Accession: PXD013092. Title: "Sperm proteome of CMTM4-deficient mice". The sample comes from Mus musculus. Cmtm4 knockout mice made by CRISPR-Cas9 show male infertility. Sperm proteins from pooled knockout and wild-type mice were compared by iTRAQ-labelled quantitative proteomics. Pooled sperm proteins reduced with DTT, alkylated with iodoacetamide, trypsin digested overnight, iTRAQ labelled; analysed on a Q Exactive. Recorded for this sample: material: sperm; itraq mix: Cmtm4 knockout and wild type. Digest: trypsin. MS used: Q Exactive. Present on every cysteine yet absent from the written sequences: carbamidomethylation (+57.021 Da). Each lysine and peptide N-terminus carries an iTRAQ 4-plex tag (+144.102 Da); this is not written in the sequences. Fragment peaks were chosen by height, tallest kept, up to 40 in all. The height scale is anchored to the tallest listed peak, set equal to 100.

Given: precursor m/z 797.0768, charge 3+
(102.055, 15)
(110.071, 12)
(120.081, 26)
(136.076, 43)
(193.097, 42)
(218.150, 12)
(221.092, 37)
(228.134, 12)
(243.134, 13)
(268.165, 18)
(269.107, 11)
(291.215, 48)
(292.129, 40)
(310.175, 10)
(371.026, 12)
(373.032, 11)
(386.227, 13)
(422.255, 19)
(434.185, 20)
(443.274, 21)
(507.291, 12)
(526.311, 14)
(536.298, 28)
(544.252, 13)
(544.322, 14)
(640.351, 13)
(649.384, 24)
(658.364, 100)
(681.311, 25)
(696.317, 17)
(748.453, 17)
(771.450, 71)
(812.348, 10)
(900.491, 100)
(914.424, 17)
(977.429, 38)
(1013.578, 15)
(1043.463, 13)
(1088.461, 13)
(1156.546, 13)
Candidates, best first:
- LNATNIELATVQPGQNFHMF | 90%
Chemical formula: C104[13C]3H165N28[15N]O31S; Mass error: +2.8 ppm; Share of listed intensity explained: 54%; Bond coverage: 8 of 19; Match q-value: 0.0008; Protein: Proteasome subunit alpha type-5 (Psma5, Q9Z2U1); Taxon: Mus musculus; Neutral mass: 2388.209 Da
Ion assignments: 434.19: y3+, 977.43: y8+, 443.27: b3+, 544.32: b4+, 658.36: b5+, 771.45: b6+, 900.49: b7+, 1013.58: b8+, 1088.46: y9-NH3+, 526.31: b4-H2O+, 640.35: b5-H2O+, 228.13: internal NI, 243.13: internal IE, 269.11: internal HM, 544.25: internal PGQNF, 681.31: internal PGQNFH, 102.06: imm. E, 110.07: imm. H, 120.08: imm. F